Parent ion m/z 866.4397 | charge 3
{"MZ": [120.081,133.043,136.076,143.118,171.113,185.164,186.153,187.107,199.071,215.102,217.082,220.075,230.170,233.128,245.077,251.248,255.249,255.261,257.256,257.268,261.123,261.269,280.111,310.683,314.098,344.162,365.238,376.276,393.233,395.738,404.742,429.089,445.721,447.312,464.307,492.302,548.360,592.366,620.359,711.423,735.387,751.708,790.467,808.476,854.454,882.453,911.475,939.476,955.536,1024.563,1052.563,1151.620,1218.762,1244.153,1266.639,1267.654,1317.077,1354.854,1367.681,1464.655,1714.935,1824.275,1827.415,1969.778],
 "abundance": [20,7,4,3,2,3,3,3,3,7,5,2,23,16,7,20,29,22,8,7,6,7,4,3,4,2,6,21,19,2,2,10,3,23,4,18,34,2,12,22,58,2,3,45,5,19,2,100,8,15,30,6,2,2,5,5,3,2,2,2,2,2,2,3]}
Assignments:
- y1, 376.276
- y2, 447.312
- y3, 548.360
- y4, 711.423
- y5, 808.476
- y5++, 404.742
- y6, 955.536
- b1, 393.233
- b2, 492.302
- b3, 620.359
- b4, 735.387
- b5, 882.453
- b6, 939.476
- b7, 1052.563
- b8, 1151.620
- y5-H2O, 790.467
- y5-H2O++, 395.738
- a1, 365.238
- a2, 464.307
- a3, 592.366
- a5, 854.454
- a6, 911.475
- a7, 1024.563
- internal GI-CO, 143.118
- internal GI, 171.113
- internal VD-CO, 187.107
- internal ES-H2O, 199.071
- internal VD, 215.102
- internal ES, 217.082
- internal PY-CO, 233.128
- internal DE, 245.077
- internal PY, 261.123
- Imm-F, 120.081
- Imm-C(cam), 133.043
- Imm-Y, 136.076
- whole tag, 230.170
Possible peptides:
* [+229.1629]-YVQDFGIVDESC[+57.0215]FPYTAK[+229.1629] (almost certain)
Mods: a TMT 6/10/11-plex tag on the N-terminus, carbamidomethylation on C12 and a TMT 6/10/11-plex tag on K18
Calculated monoisotopic mass: 2596.2925 Da
Bonds covered: 14 of 17
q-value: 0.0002
From protein: Dipeptidyl peptidase 1 (A0A3Q2G0X3)
Residues: 302-319
Organism: Cyprinodon variegatus
Residues whose order the peaks leave open: D9-C12

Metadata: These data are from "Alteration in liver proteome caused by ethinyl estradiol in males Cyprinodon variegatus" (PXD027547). The sample derives from Cyprinodon variegatus. Sample details: run type: fraction series; material: liver; sex: male; TMT mix: 5 ethinyl estradiol 100 ng/L pools and 5 solvent control (DMSO) pools; time: 7 days exposure. Protease used: trypsin. Instrument | LTQ Orbitrap Elite.